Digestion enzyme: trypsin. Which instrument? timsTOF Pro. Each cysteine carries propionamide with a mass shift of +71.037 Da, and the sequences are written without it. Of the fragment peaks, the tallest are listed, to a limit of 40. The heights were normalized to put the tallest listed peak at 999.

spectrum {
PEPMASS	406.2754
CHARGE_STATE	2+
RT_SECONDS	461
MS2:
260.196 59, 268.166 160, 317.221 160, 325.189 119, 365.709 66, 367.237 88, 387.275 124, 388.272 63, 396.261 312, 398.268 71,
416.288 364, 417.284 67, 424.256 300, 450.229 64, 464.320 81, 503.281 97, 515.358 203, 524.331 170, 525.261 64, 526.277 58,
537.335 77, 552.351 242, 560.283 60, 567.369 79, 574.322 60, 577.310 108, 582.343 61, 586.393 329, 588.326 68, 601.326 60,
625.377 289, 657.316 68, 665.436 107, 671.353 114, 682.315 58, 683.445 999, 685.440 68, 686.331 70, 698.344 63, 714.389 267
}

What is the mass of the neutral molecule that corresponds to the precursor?
First m/z − 1.00728, then × 2: 810.536 Da.

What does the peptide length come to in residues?
8 amino acid residues.

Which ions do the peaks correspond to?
[(260.196, "y2"), (268.166, "b6-NH3(2+)"), (317.221, "y3"), (367.237, "PAVV internal"), (396.261, "b4"), (416.288, "y4"), (424.256, "PAVVG internal"), (515.358, "y5"), (552.351, "b6"), (586.393, "y6"), (665.436, "b7"), (683.445, "y7")]

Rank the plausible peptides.
KPAVVGIK (secure)

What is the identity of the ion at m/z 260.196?
m/z 260.196 is y2: the last 2 residues (IK), charge 1+.

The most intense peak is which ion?
Peak at m/z 683.445, assigned y7: the last 7 residues (PAVVGIK), charge 1+.

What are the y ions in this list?
y2, y3, y4, y5, y6 and y7.